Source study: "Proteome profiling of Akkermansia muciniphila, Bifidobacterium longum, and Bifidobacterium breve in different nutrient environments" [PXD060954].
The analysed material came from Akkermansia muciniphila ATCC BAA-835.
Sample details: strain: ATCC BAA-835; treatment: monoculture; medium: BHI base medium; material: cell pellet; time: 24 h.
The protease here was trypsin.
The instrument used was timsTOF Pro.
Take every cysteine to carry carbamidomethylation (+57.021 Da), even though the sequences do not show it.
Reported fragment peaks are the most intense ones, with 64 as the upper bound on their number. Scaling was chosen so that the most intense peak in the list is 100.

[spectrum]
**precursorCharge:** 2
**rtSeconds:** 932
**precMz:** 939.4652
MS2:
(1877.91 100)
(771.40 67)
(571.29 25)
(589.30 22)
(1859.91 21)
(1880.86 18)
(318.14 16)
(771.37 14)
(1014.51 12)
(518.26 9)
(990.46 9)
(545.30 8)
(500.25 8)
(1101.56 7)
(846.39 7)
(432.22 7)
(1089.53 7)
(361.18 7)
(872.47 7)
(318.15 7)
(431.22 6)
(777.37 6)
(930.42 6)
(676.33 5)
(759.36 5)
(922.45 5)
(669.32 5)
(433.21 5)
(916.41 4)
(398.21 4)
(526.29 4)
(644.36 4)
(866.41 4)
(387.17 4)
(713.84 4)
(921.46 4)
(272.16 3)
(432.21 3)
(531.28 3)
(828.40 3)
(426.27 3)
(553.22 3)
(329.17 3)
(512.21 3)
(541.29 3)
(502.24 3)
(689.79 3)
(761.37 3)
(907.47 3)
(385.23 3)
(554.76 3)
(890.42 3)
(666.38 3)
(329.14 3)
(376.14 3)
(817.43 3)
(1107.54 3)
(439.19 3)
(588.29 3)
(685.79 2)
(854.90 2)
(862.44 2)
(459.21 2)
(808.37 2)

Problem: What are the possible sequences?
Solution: VAM(+15.99)LSASTSGSVPELAADR - 99%

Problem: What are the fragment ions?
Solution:
318.14,b3
361.18,y3
431.22,b4
432.22,y4
500.25,b5-H2O
518.26,b5
545.30,y5
571.29,b6-H2O
589.30,b6
676.33,b7
759.36,b8-H2O
771.40,y7
777.37,b8
846.39,b9-H2O
907.47,prec-CH4SO++
990.46,b11-H2O
1014.51,y10
1089.53,b12-H2O
1101.56,y11
1107.54,b12
1877.91,prec

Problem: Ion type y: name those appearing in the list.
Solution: y3, y4, y5, y7, y10 and y11.

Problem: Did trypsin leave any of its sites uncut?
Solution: None were missed.